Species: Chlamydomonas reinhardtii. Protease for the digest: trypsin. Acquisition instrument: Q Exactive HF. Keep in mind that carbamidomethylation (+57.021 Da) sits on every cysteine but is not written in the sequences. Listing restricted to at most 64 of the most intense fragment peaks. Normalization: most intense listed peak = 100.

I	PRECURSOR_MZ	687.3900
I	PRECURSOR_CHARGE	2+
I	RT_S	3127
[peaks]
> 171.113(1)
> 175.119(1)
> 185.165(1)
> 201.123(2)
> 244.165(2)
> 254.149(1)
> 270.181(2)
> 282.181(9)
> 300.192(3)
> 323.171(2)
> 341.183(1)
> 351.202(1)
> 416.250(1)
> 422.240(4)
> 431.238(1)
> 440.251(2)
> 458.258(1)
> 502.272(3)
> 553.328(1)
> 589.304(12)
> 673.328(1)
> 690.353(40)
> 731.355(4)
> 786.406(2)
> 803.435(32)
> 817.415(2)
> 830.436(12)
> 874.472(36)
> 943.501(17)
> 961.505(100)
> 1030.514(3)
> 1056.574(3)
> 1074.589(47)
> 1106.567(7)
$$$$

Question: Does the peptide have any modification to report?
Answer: No, none to report.

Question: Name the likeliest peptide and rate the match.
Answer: LSVLSAITSAQQR - 0.99

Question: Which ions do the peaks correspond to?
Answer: [(175.119, "y(1)"), (431.238, "y(3)"), (502.272, "y(4)"), (589.304, "y(5)"), (690.353, "y(6)"), (803.435, "y(7)"), (874.472, "y(8)"), (961.505, "y(9)"), (1074.589, "y(10)"), (201.123, "b(2)"), (300.192, "b(3)"), (673.328, "y(6)-NH3"), (786.406, "y(7)-NH3"), (943.501, "y(9)-H2O"), (1056.574, "y(10)-H2O"), (282.181, "b(3)-H2O"), (553.328, "b(6)-H2O")]
Another precursor seems to contribute: GLVYLVDEATAPK (2+), giving b(2) 171.113, y(2) 244.165, b(3) 270.181, y(4) 416.250, y(7) 731.355, y(10) 1106.567